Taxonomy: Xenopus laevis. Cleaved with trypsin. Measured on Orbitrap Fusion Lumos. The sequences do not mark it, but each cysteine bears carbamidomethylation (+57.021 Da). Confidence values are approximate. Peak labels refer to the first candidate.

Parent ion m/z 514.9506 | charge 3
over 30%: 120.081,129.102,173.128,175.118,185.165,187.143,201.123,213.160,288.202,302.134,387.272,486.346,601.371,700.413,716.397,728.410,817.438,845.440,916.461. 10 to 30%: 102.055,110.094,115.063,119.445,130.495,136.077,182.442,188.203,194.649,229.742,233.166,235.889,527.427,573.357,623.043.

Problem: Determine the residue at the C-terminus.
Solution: Arginine, i.e. R.

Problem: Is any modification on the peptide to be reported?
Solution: No, nothing to report.

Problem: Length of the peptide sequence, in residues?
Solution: 14 amino acid residues.

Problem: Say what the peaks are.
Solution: y1 +R at 175.118, y2 +L at 288.202, y3 +V at 387.272, y4 +V at 486.346, y5 +D at 601.371, y6 +D at 716.397, y7 +E at 845.440, y8 +A at 916.461, b2 +VL at 213.160, a2 at 185.165, SL-CO internal at 173.128, SL internal at 201.123, VDS internal at 302.134, imm E at 102.055

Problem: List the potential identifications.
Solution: {"VLVDSLAEDDVVLR": 0.99}

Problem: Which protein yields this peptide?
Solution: MGC83295 protein (nup205.S, Q642R6), residues 1523 to 1536 (other genes whose proteins hold it: 2).

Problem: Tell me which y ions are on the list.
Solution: y1, y2, y3, y4, y5, y6, y7 and y8.

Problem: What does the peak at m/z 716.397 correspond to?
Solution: m/z 716.397 is due to y6, that is, the last 6 residues (DDVVLR), charge 1+.

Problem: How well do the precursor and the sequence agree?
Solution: Error -0.1 ppm vs. calculated m/z 514.9506.